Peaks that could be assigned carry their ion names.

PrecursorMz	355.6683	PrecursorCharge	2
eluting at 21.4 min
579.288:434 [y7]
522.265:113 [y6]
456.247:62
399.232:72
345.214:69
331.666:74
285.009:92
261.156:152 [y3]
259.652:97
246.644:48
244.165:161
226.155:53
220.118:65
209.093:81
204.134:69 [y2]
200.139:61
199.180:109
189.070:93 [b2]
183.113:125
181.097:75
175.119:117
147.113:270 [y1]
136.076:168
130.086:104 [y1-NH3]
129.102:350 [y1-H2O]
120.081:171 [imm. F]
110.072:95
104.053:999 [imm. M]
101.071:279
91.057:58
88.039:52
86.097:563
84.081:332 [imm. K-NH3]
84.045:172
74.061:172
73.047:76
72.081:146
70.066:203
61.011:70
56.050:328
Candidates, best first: {"MGGGFGGK": 0.99}
Modified residues: none
Elemental formula: C30H47N9O9S
Theoretical neutral mass: 709.3217 Da
Intensity explained: 45%
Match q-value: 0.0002
Source protein: Xanthine dehydrogenase/oxidase (XDH, P80457)

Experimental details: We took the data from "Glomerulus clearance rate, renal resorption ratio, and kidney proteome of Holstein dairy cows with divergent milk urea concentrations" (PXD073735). The sample was sourced from Bos taurus. Sample details: strain: German Holstein; material: kidney cortex and medulla; medium: total mixed ration, 15% crude protein. Peptides were produced with trypsin as the protease. Analysis was carried out on Q Exactive HF.